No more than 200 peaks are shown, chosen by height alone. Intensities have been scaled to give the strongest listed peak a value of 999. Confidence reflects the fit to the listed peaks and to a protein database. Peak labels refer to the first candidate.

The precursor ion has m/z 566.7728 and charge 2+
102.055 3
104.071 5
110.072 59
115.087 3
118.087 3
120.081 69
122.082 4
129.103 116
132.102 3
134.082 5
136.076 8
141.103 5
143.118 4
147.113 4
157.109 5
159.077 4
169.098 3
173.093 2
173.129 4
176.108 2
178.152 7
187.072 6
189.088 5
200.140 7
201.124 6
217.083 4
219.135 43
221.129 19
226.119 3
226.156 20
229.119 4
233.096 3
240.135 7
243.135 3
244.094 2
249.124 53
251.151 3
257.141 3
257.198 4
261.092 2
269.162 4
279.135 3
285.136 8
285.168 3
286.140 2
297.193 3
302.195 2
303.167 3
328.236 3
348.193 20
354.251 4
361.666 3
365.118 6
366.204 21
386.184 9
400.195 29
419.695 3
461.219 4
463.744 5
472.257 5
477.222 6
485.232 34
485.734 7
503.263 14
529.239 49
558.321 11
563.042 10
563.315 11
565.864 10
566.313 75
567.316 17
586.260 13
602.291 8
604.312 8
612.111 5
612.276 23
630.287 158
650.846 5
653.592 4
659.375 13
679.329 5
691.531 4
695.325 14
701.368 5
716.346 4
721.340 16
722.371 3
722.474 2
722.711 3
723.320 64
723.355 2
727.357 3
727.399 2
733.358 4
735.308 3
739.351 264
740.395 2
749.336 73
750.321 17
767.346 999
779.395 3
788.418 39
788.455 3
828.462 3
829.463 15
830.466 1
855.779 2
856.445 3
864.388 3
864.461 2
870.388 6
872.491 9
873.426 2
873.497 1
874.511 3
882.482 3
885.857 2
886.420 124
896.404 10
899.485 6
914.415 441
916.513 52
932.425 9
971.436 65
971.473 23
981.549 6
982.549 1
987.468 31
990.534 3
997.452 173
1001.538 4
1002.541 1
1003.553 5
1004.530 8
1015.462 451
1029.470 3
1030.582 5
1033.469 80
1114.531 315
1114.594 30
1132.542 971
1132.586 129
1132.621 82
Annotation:
- y1, 118.087
- y2, 219.135
- y3, 366.204
- y4, 503.263
- y5, 604.312
- y6, 733.358
- b2, 285.168
- b3, 400.195
- b4, 529.239
- b5, 630.287
- b6, 767.346
- b7, 914.415
- b8, 1015.462
- y2-H2O, 201.124
- y3-H2O, 348.193
- b5-H2O, 612.276
- b6-H2O, 749.336
- b6-NH3, 750.321
- b7-H2O, 896.404
- b8-H2O, 997.452
- a5, 602.291
- a6, 739.351
- a7, 886.420
- a8, 987.468
- p, 1132.542
- int(FT-CO), 221.129
- int(QD), 244.094
- int(FT), 249.124
- int(HF-CO), 257.141
- int(HF), 285.136
- int(THF), 386.184
- imm(E), 102.055
- imm(H), 110.072
- imm(F), 120.081
- int(HF) 13C, 286.140
Candidate sequences:
1) RQDETHFTV | 0.99
Modifications: none
Elemental formula: C48H73N15O17
Monoisotopic mass: 1131.5309 Da
Precursor error: +0.1 ppm
Matched intensity: 72%
Cleavages seen: 7 of 8
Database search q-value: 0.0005
Protein: HEPACAM family member 2 (HEPACAM2, A8MVW5)
Organism: Homo sapiens

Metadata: The sample originates from Homo sapiens. The sample: strain: ECN90 beta-cell line; material: pancreatic beta cells; treatment: interferon-alpha; fraction: odd HPLC fractions pool. The workflow contained no protease digestion step. Mass spectrometer used: Q Exactive HF.